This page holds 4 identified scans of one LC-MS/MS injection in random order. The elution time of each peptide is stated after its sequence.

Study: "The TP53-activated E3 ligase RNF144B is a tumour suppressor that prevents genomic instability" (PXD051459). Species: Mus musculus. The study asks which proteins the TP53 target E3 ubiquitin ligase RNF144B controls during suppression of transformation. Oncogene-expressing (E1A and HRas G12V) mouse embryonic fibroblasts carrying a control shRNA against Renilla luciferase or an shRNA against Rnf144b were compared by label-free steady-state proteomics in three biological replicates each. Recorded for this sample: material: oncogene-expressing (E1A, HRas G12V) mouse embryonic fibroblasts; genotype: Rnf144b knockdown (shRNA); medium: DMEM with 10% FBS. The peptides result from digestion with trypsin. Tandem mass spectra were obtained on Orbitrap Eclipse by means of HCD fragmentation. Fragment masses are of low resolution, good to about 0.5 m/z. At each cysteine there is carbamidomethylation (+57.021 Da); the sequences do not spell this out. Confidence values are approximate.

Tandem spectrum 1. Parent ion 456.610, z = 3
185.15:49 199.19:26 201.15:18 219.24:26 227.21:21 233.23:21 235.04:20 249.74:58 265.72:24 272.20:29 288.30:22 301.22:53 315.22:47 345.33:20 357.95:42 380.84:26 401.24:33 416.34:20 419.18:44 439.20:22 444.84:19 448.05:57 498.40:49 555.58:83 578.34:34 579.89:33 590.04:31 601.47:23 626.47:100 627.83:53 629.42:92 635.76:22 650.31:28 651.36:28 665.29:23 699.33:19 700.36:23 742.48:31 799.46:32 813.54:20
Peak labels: y6 626.47, b5 629.42, y5 555.58, y4++ 249.74, y4 498.40, b5++ 315.22, b3 401.24, b6 742.48, b4++ 265.72, y11++ 635.76, y2 288.30, b2-H2O 227.21, b7 813.54, b3++ or y3++ 201.15
Ranked matches:
  PFREVIAGPLLR | very high, 99%
Elution time: 58.8 minutes

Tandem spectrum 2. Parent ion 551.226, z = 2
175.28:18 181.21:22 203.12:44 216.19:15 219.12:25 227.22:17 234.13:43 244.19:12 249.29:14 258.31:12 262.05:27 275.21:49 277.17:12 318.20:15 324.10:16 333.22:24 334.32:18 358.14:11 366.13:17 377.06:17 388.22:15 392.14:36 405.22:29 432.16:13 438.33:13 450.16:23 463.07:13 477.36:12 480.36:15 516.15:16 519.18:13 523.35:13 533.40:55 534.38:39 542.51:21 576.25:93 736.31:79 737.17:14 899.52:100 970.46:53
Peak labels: y8 899.52, y6 576.25, y7 736.31, y9 970.46, b2 203.12, y8++ 450.16, parent-H2O++ 542.51, b3 366.13, y7 isotope 737.17, y5 519.18, y4 432.16, y2-NH3 244.19, y3-NH3 358.14
Ranked matches:
  MAYCGSGNNK | very high, 99%
Elution time: 11.1 minutes

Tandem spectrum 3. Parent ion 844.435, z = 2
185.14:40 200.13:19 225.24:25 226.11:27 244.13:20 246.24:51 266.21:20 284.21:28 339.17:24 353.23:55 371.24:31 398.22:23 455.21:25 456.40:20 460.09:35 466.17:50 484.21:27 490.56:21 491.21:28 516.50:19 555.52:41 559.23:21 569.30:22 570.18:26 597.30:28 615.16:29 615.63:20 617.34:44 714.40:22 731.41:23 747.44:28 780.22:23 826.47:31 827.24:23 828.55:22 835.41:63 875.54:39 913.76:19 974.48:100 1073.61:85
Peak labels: y9 974.48, y10 1073.61, parent-H2O++ 835.41, b4-H2O 353.23, y2 246.24, b2 185.14, y8 875.54, b4 371.24, y7 747.44, b3 284.21, b6-H2O 597.30, b5 484.21, b7 714.40, b3-H2O 266.21
Ranked matches:
  SPVSIMVVQSEIGDAR | very high, 99%
Elution time: 75.3 minutes

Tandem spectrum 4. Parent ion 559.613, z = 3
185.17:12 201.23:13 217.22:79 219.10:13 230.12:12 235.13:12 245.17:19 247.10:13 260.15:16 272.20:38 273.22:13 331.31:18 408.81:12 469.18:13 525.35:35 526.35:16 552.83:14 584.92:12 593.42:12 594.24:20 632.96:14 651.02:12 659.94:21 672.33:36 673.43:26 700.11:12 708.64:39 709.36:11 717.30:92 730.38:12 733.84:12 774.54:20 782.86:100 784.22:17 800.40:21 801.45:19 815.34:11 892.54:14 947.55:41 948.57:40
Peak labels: y13++ 782.86, y12++ 717.30, a2 217.22, y8 947.55, y6 672.33, y5 525.35, y7 800.40, b2 245.17, y3 331.31, y5 isotope 526.35, y2 260.15, b6 730.38, b12++ 709.36
Ranked matches:
  LMDNQQFQFGHALK | very high, 99%
Elution time: 53.9 minutes